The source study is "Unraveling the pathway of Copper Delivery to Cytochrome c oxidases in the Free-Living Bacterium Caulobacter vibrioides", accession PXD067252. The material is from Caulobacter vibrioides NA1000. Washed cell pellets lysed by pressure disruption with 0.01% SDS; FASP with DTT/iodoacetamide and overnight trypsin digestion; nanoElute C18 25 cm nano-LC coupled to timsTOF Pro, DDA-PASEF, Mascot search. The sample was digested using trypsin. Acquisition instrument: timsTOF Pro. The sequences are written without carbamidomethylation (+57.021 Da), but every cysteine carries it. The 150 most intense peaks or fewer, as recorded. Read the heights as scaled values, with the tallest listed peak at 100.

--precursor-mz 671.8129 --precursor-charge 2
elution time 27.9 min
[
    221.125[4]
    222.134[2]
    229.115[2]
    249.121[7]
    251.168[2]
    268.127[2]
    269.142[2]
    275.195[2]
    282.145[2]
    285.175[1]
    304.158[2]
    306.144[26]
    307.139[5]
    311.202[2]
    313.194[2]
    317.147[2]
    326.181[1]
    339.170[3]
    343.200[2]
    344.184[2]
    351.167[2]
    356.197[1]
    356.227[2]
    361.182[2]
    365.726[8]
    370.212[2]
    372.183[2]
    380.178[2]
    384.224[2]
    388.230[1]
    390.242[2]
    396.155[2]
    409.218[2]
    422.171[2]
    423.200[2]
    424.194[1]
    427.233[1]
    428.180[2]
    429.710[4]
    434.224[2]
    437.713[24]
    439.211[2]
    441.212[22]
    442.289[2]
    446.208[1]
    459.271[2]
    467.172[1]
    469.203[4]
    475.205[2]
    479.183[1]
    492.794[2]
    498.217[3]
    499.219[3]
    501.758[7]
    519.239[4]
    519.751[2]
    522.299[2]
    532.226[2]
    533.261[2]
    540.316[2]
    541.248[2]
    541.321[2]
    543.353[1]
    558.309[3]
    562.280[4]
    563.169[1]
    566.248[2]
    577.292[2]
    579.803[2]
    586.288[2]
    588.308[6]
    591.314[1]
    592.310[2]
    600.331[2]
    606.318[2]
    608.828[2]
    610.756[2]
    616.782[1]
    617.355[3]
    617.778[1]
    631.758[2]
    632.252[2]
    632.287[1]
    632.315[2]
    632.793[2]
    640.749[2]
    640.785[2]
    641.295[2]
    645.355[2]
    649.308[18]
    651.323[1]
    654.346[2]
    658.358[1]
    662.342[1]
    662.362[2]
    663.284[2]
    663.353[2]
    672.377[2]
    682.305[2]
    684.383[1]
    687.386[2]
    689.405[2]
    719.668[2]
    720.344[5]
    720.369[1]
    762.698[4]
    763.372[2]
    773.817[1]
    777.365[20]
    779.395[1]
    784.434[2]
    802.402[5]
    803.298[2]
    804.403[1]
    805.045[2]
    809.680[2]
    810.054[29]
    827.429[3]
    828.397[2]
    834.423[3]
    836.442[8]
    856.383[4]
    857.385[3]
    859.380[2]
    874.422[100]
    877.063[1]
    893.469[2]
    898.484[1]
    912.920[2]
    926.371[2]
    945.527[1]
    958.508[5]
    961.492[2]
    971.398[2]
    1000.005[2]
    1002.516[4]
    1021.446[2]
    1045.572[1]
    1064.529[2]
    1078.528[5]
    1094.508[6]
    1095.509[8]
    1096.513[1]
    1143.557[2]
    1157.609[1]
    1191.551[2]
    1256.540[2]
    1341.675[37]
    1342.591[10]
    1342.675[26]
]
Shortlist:
#1 TFGYPGASQMQR (0.99)
PTMs: none
Mass error: -1.7 ppm
Explained intensity: 40%
Taxon: Caulobacter vibrioides
Precursor neutral mass: 1341.611 Da
Order not fixed by the main ion series: T1-F2, M10-R12
Peak assignments: 434.224 = y3, 562.280 = y4, 649.308 = y5, 720.344 = y6, 777.365 = y7, 874.422 = y8, 437.713 = y8++, 519.239 = y9++, 1094.508 = y10, 249.121 = b2, 306.144 = b3, 469.203 = b4, 632.287 = y5-NH3, 380.178 = y7-H2O++, 221.125 = a2, 441.212 = a4, 1095.509 = y10 isotope, 1096.513 = y10 2nd isotope
Likely also present: IAAGAGVDVAEVNR, charge 2, m/z 671.36; its peaks: 384.224 = b5, 388.230 = y3, 540.316 = b7, 588.308 = y5, 802.402 = y7